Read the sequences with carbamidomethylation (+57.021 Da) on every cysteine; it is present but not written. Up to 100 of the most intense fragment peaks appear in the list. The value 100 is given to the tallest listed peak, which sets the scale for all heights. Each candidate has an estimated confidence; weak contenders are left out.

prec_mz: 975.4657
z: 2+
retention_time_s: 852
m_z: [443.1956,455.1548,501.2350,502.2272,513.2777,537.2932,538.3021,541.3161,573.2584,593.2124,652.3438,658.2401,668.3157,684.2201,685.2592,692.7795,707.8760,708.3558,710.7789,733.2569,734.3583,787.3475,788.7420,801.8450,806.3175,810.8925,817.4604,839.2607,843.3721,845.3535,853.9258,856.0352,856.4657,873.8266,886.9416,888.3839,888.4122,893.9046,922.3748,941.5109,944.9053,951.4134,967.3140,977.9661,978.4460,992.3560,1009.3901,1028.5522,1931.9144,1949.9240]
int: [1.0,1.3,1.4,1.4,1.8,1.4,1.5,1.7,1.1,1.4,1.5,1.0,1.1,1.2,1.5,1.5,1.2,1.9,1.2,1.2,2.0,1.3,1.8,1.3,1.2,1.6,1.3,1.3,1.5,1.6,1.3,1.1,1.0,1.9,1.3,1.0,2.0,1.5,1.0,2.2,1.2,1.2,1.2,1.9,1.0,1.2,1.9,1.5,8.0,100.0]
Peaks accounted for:
- 537.2932: y4
- 941.5109: y8
- 1028.5522: y9 +S
- 707.8760: y13++
- 853.9258: y15++ +EY
- 593.2124: b5
- 922.3748: b8 +TLD
- 893.9046: b16-NH3++
- 1949.9240: prec
Match: ENEYGTLDSPGHLYQVK
How sure: 0.90
Not ruled out: none found
Chemical formula: C86H128N22O30
Mass error: +0.1 ppm
Explained intensity: 63%
Bond coverage: 6 of 16
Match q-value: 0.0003
Protein's organism: Saccharomyces cerevisiae
Residues whose order the peaks leave open: E1-N2, E3-Y4, T6-D8, P10-L13, Y14-K17

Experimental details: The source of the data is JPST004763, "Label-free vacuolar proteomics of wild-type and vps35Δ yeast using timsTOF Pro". The biological material was derived from Saccharomyces cerevisiae. The sample: strain: BY4741; material: isolated vacuoles; genotype: vps35 deletion; time: stationary phase. The proteins underwent trypsin digestion. Which instrument? timsTOF Pro.